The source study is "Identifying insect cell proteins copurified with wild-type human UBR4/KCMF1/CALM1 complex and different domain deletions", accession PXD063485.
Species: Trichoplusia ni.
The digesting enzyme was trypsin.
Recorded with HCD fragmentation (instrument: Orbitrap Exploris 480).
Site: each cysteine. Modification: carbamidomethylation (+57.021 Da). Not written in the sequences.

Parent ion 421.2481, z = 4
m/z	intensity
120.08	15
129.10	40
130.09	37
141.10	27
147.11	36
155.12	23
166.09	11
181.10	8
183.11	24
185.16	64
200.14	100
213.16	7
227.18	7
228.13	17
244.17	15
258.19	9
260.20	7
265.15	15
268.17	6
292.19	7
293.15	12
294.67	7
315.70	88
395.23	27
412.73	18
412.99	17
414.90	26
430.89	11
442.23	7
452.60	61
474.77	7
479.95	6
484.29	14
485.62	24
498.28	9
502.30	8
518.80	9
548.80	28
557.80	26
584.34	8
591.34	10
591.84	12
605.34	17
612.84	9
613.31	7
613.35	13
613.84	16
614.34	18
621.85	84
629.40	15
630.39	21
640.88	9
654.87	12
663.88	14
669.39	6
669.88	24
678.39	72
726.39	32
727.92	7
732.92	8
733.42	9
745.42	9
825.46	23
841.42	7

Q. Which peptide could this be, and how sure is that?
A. NIVINRNIDDRVLK
Confidence in the match: 99%

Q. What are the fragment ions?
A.
129.10 y1-H2O
130.09 y1-NH3
147.11 y1
185.16 internal IV-CO
200.14 a2
213.16 internal IV
228.13 b2
258.19 y4++
260.20 y2
315.70 y5++
414.90 y10+++
452.60 y11+++
484.29 internal DRVL
485.62 y12+++
498.28 internal INRN
612.84 y10-H2O++
613.35 y10-H2O++ M+1
621.85 y10++
630.39 y5
669.39 y11-H2O++
669.88 y11-NH3++
678.39 y11++
727.92 y12++
745.42 y6